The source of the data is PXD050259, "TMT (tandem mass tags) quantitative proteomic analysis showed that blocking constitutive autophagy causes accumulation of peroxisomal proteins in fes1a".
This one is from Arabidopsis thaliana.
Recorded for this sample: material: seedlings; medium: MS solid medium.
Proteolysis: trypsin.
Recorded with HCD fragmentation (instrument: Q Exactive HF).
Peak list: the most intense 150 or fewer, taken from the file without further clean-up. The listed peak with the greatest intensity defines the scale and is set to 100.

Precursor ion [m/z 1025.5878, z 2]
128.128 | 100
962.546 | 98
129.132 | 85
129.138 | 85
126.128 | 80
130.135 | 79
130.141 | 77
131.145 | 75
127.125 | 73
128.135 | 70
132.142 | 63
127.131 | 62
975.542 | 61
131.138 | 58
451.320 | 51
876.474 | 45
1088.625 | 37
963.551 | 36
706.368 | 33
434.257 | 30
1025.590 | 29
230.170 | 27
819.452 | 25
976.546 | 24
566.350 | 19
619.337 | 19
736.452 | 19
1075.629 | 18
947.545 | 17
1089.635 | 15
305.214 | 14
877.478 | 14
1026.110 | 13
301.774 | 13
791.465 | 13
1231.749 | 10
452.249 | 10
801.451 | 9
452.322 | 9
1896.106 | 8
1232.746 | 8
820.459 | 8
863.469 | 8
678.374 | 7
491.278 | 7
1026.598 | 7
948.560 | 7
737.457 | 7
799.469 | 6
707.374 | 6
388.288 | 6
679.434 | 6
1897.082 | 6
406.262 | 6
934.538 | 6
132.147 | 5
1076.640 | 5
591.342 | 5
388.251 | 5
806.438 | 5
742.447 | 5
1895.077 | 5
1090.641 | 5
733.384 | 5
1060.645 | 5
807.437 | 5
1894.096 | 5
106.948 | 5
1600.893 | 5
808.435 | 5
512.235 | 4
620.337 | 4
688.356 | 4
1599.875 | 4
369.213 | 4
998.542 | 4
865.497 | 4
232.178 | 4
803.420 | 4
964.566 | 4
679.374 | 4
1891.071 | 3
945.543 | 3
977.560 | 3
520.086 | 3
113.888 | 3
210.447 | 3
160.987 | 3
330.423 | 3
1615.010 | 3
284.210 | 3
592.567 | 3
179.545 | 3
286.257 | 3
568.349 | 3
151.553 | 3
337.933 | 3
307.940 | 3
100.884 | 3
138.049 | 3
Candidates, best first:
* [+304.2071]-EGQSIGVIPEGIDK[+304.2071], confident, 99%
Mods: a TMTpro tag on the N-terminus and a TMTpro tag on K14; Calculated monoisotopic mass: 2049.1603 Da; Precursor error: +0.4 ppm; Share of listed intensity explained: 85%; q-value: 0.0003; Neutral mass: 2049.161 Da
Fragment annotation:
128.128 reporter ion
962.546 y6
129.132 reporter ion
129.138 reporter ion
126.128 reporter ion
130.135 reporter ion
130.141 reporter ion
131.145 reporter ion
127.125 reporter ion
128.135 reporter ion
132.142 reporter ion
127.131 reporter ion
975.542 b7
131.138 reporter ion
451.320 y1
876.474 b6
1088.625 b8
963.551 y6 M+1
706.368 b4
434.257 b1
1025.590 precursor 2+
819.452 b5
976.546 b7 M+1
566.350 y2
619.337 b3
736.452 y4
1075.629 y7
947.545 a7
1089.635 b8 M+1
305.214 intact tag
877.478 b6 M+1
452.322 y1 M+1
820.459 b5 M+1
678.374 a4
491.278 b2
737.457 y4 M+1
707.374 b4 M+1
679.434 y3
406.262 a1
132.147 reporter ion
1076.640 y7 M+1
591.342 a3
1090.641 b8 M+2
512.235 PEGID internal
620.337 b3 M+1
688.356 b4-H2O
865.497 y5
679.374 a4 M+1